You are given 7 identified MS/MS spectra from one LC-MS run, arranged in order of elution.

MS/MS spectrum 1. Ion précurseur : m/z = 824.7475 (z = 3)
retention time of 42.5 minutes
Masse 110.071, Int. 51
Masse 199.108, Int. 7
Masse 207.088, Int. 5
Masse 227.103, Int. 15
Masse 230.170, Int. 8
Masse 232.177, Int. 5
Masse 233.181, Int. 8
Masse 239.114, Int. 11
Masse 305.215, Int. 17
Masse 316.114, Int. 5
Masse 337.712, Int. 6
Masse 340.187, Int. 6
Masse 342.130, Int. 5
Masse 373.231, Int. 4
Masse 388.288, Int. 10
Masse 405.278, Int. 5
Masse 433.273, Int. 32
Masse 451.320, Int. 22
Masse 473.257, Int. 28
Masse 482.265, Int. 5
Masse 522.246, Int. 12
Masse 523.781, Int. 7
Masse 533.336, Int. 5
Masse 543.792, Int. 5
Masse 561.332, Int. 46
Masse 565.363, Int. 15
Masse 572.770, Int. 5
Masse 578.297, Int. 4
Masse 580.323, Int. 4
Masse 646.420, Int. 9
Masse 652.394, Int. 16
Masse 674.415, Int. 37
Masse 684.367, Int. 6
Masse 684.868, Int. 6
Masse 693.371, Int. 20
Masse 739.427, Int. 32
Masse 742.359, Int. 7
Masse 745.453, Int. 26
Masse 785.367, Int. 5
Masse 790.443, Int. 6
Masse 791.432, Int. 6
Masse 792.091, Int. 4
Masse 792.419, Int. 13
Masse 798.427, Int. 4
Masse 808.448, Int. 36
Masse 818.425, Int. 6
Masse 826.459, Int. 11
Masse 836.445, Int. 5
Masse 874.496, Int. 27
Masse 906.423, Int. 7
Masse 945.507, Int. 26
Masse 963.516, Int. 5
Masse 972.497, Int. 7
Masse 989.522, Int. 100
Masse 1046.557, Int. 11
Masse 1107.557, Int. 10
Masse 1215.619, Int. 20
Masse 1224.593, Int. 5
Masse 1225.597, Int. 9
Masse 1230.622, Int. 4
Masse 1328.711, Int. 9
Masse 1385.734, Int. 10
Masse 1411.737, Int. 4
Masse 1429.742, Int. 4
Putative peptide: (tmtpro)-QQIAEDPELTHS(ph)SSNK(tmtpro)
Reliability: confident
PTMs: a TMTpro tag on the N-terminus, phosphorylation on S12 and a TMTpro tag on K16
Mass error: +0.7 ppm
Bonds covered: 14 of 15
Protein: Ras-related protein Rab-23 (RAB23, Q9ULC3)
Peaks accounted for: y1 451.32, y2 565.36, y3 652.39, y4 739.43, y5 906.42, y6^2+ 522.25, y7^2+ 572.77, y10^2+ 742.36, b1 433.27, b2 561.33, b3 674.42, b4 745.45, b5 874.50, b6 989.52, b8 1215.62, b9 1328.71, b10 1429.74, y5-H3PO4 808.45, y6-H3PO4 945.51, y6-H3PO4^2+ 473.26, y7-H3PO4 1046.56, y7-H3PO4^2+ 523.78, y8-H3PO4^2+ 580.32, y10-H3PO4 1385.73, y10-H3PO4^2+ 693.37, b6-NH3 972.50, b10-H2O 1411.74, b12-H3PO4^2+ 818.43, a1 405.28, a2 533.34, a3 646.42, precursor-H3PO4^3+ 792.09, int(PE-CO) 199.11, int(PE) 227.10, int(TH) 239.11, int(AED) 316.11, int(PEL) 340.19, int(EDP) 342.13, int(PELTH) 578.30, H immonium 110.07, tag ion 305.22

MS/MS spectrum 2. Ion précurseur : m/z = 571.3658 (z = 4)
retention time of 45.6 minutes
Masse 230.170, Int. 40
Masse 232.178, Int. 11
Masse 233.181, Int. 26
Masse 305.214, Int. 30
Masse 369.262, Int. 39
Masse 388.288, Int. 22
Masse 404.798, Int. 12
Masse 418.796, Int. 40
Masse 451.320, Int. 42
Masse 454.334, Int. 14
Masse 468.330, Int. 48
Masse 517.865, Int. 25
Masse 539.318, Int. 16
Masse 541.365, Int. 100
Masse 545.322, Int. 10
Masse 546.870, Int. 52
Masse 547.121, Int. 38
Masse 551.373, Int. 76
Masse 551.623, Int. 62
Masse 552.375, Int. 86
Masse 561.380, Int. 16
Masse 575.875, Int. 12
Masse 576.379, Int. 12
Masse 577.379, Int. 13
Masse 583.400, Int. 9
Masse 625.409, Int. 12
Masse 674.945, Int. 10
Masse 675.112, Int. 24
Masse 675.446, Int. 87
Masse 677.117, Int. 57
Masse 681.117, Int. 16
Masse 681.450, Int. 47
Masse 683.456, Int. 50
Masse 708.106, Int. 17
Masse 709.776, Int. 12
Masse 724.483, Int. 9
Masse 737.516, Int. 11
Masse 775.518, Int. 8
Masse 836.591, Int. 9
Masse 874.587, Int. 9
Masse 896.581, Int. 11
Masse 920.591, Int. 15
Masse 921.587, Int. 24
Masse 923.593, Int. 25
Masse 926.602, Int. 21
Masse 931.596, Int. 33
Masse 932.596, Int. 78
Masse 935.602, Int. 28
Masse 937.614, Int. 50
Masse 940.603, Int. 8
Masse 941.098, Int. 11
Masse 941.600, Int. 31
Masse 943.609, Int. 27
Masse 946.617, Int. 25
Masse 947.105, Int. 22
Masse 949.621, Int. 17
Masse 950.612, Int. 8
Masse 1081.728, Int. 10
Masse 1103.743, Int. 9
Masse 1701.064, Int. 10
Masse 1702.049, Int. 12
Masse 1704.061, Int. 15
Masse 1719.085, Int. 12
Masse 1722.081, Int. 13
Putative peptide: (tmtpro)-K(tmtpro)VVVS(ph)PTK(tmtpro)K(tmtpro)
Reliability: confident
PTMs: a TMTpro tag on the N-terminus, a TMTpro tag on K1, phosphorylation on S5, a TMTpro tag on K8 and a TMTpro tag on K9
Mass error: +2.6 ppm
Bonds covered: 6 of 8
Protein: Nucleolin (NCL, P19338)
Peaks accounted for: y1 451.32, y4 1081.73, y4^2+ 541.37, b1 737.52, b1^2+ 369.26, b2 836.59, b2^2+ 418.80, b3^2+ 468.33, b4^2+ 517.87, y5-H3PO4^2+ 575.88, y6-H3PO4^2+ 625.41, y7-H3PO4^2+ 674.95, y8-H3PO4^2+ 724.48, b5-H3PO4 1103.74, b5-H3PO4^2+ 552.38, precursor-H3PO4^4+ 546.87, tag ion 305.21, precursor-H3PO4^4+ 13C 547.12, y5-H3PO4^2+ 13C 576.38

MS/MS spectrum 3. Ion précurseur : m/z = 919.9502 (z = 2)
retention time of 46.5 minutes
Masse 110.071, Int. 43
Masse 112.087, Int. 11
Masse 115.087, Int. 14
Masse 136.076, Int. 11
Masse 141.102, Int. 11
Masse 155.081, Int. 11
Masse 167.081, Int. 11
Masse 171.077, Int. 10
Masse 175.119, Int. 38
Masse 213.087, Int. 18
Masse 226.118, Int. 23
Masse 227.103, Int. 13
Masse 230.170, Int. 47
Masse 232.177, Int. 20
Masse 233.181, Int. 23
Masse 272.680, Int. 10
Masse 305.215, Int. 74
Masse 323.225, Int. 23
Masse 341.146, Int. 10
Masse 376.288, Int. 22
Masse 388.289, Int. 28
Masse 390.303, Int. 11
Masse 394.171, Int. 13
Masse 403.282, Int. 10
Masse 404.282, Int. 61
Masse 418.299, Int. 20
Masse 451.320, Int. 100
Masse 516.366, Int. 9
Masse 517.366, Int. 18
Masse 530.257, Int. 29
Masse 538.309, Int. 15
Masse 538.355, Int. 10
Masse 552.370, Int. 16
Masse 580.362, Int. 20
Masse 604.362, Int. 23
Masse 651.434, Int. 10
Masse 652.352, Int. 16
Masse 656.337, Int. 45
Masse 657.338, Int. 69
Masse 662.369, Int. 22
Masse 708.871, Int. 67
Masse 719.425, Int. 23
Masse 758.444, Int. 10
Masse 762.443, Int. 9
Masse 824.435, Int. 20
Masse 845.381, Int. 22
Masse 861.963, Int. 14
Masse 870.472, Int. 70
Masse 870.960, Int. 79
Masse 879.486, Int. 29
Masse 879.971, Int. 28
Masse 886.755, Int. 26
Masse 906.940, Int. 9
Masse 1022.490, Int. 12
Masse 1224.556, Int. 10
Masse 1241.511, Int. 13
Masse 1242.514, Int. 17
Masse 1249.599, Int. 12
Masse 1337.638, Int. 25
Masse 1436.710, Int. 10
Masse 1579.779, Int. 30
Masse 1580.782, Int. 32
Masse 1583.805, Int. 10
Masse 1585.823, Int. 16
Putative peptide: (tmtpro)-VLSDS(ph)EDEEK(tmtpro)
Reliability: confident
PTMs: a TMTpro tag on the N-terminus, phosphorylation on S5 and a TMTpro tag on K10
Mass error: +0.8 ppm
Bonds covered: 6 of 9
Peaks accounted for: y1 451.32, y2 580.36, y4 824.44, b1 404.28, b2 517.37, b4 719.43, y6-H3PO4 1022.49, y8-H3PO4 1224.56, y9-H3PO4 1337.64, a1 376.29, precursor-H3PO4^2+ 870.96, tag ion 305.22

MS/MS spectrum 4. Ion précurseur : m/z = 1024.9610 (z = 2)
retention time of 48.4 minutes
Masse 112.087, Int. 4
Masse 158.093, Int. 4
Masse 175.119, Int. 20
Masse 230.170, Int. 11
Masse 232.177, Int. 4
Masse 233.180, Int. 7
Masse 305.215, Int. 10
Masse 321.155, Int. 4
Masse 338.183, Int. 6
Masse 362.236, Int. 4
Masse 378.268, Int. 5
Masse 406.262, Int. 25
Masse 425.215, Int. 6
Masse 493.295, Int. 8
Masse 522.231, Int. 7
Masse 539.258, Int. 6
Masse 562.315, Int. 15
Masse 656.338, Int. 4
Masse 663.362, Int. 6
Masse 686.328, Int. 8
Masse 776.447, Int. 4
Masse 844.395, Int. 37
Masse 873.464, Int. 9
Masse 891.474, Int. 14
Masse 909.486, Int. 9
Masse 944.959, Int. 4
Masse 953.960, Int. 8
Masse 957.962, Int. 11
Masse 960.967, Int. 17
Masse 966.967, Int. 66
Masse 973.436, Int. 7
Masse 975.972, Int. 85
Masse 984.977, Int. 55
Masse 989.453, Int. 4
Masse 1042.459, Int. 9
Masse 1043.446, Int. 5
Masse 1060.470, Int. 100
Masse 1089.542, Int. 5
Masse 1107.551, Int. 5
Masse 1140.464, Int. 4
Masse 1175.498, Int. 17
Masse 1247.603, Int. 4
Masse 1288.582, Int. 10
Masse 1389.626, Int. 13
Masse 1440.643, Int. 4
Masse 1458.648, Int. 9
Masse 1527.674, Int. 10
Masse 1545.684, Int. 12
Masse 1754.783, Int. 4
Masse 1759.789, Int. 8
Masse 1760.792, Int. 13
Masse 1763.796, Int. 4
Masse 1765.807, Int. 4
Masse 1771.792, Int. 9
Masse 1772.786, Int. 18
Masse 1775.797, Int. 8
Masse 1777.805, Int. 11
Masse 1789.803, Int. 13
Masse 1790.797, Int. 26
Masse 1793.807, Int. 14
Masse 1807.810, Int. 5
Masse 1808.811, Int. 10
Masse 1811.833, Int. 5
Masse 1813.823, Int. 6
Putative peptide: (tmtpro)-TSS(ph)TLDSEGTFNSYR
Reliability: confident
PTMs: a TMTpro tag on the N-terminus and phosphorylation on S3
Mass error: +0.7 ppm
Bonds covered: 13 of 14
Protein: TBC1 domain family member 5 (TBC1D5, Q92609)
Peaks accounted for: y1 175.12, y2 338.18, y3 425.22, y4 539.26, y5 686.33, y7 844.40, y8 973.44, y9 1060.47, y10 1175.50, y11 1288.58, y12 1389.63, b1 406.26, b2 493.30, b6 989.45, y1-NH3 158.09, y2-NH3 321.16, y4-NH3 522.23, y9-H2O 1042.46, y9-NH3 1043.45, y13-H3PO4 1458.65, y14-H3PO4 1545.68, b3-H3PO4 562.32, b4-H3PO4 663.36, b5-H3PO4 776.45, b6-H3PO4 891.47, b8-H3PO4 1107.55, a1 378.27, precursor-H3PO4^2+ 975.97, R-NH3 immonium 112.09, tag ion 305.22

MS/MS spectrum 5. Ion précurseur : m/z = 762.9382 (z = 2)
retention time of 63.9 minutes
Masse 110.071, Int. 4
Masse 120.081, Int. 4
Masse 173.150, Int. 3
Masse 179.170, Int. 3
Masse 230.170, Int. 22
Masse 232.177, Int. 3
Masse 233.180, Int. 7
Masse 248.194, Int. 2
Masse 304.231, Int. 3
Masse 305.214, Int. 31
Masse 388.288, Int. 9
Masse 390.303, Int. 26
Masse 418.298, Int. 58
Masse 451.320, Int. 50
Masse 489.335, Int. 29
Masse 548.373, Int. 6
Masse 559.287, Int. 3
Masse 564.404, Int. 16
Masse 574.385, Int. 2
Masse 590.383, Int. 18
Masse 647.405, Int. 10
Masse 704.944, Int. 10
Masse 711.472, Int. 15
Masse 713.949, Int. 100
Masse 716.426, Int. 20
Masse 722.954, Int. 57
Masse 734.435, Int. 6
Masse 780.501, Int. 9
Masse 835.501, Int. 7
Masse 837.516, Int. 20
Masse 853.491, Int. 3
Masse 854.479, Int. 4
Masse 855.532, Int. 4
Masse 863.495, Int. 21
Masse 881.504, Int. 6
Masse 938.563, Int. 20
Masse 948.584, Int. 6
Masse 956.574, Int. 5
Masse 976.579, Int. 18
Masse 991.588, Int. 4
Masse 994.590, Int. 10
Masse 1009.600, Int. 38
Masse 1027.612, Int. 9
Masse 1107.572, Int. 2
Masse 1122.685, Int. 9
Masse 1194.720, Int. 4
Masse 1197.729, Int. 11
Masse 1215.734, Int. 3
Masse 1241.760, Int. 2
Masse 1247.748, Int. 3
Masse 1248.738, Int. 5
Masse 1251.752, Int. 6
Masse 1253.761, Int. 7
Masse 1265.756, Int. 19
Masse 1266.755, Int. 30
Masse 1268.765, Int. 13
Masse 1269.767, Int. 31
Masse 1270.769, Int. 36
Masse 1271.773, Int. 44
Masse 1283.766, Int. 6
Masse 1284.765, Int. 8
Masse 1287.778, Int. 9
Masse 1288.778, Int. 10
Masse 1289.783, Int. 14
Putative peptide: (tmtpro)-IATGS(ph)FLK(tmtpro)
Reliability: confident
PTMs: a TMTpro tag on the N-terminus, phosphorylation on S5 and a TMTpro tag on K8
Mass error: +0.6 ppm
Bonds covered: 7 of 7
Protein: Bifunctional phosphoribosylaminoimidazole carboxylase/phosphoribosylaminoimidazole succinocarboxamide synthetase (PAICS, P22234)
Peaks accounted for: y1 451.32, y2 564.40, y3 711.47, y7 1107.57, b1 418.30, b2 489.34, b3 590.38, b4 647.41, y4-H3PO4 780.50, y5-H3PO4 837.52, y6-H3PO4 938.56, y7-H3PO4 1009.60, b5-H3PO4 716.43, b6-H3PO4 863.50, b7-H3PO4 976.58, a1 390.30, precursor-H3PO4^2+ 713.95, F immonium 120.08, tag ion 305.21

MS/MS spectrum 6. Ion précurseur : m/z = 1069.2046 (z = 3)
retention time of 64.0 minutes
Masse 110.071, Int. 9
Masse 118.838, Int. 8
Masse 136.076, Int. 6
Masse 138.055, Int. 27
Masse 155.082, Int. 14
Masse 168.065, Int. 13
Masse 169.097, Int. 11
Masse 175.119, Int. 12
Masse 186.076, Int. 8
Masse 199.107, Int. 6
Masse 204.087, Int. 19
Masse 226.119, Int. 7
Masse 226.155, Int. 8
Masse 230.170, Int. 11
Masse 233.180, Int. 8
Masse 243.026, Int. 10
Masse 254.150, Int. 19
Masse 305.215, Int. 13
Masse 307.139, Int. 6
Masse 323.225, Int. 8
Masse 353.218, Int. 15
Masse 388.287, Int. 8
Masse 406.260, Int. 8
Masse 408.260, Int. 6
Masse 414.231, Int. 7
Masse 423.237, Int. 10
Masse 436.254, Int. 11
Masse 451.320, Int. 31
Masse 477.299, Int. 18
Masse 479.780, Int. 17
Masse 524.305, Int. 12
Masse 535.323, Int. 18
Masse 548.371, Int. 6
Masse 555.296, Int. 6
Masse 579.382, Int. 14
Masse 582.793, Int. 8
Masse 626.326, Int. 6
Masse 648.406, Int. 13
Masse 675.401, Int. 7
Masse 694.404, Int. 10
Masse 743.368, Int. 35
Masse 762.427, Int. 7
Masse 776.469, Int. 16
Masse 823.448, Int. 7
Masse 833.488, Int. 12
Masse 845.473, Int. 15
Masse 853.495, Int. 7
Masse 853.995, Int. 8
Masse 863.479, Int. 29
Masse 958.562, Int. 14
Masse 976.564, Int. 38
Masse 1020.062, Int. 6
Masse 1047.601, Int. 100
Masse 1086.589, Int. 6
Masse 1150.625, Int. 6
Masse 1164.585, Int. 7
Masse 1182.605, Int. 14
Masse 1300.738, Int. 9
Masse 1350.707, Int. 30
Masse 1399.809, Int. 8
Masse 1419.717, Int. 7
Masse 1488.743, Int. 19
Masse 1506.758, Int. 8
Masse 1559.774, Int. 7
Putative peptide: (tmtpro)-TAPTSTIAPGVVMASS(ph)PALPTQPAEEAAR
Reliability: fairly confident
Lower-ranked matches: (tmtpro)-TAPTSTIAPGVVMAS(ph)SPALPTQPAEEAAR (doubtful)
The peaks do not settle the modification site.
PTMs: a TMTpro tag on the N-terminus and phosphorylation on S16
Mass error: -4.4 ppm
Bonds covered: 13 of 28
Protein: Cyclic AMP-responsive element-binding protein 1 (CREB1, P16220)
Peaks accounted for under the best match: y1 175.12, y7 743.37, y11 1182.61, y13 1350.71, b1 406.26, b2 477.30, b4 675.40, b5 762.43, b6 863.48, b7 976.56, b8 1047.60, b11 1300.74, b12 1399.81, y11-H2O 1164.59, y14-H3PO4 1419.72, y15-H3PO4 1506.76, b6-H2O 845.47, b7-H2O 958.56, int(PG) 155.08, int(AP) 169.10, int(PT) 199.11, int(QP) 226.12, int(PGV) 254.15, int(PGVV) 353.22, int(PGVVMA) 555.30, tag ion 305.22

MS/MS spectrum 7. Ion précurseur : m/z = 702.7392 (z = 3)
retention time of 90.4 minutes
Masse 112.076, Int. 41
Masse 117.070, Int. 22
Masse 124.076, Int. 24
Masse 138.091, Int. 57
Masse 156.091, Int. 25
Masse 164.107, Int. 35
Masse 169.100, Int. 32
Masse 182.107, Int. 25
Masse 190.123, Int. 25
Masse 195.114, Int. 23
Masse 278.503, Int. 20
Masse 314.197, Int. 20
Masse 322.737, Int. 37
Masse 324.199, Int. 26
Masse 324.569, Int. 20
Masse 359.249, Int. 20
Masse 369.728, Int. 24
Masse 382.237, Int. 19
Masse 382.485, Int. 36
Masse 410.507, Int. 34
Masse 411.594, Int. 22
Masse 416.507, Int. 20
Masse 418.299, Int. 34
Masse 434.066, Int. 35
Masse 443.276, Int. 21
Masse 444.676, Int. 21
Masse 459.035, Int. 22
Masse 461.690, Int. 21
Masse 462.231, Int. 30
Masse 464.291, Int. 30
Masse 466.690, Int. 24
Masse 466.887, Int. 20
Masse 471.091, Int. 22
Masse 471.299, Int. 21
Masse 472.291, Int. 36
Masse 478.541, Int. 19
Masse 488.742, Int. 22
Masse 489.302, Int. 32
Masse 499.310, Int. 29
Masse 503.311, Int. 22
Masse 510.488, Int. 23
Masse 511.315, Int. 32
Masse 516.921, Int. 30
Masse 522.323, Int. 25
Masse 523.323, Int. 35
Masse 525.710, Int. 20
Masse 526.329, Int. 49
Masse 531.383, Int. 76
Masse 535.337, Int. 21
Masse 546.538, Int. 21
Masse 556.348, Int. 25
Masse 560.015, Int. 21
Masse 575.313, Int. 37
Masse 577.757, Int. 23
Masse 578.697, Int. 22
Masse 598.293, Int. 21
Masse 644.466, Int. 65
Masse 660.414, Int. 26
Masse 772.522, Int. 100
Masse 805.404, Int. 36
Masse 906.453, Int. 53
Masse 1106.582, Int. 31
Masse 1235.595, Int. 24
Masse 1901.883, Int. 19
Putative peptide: (tmtpro)-LLLQVESLTTELSAER
Reliability: confident
PTMs: a TMTpro tag on the N-terminus
Mass error: +2.5 ppm
Bonds covered: 8 of 15
Protein: Myosin-14 (MYH14, Q7Z406)
Peaks accounted for: y4 462.23, y5 575.31, y7 805.40, y8 906.45, b1 418.30, b2 531.38, b3 644.47, b4 772.52

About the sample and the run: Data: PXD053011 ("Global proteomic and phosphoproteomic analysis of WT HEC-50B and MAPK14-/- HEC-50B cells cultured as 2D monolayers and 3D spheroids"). Sample origin: Homo sapiens. Sample conditions: strain: HEC-50B; material: cells; time: 12 days culture; extract: phosphopeptides (Fe-NTA enrichment); mixed conditions: wild type and MAPK14 knockout, 2D monolayer and 3D spheroid; fraction: 1. The proteins had been digested by trypsin. Fragment spectra were generated by HCD and measured on Orbitrap Exploris 480.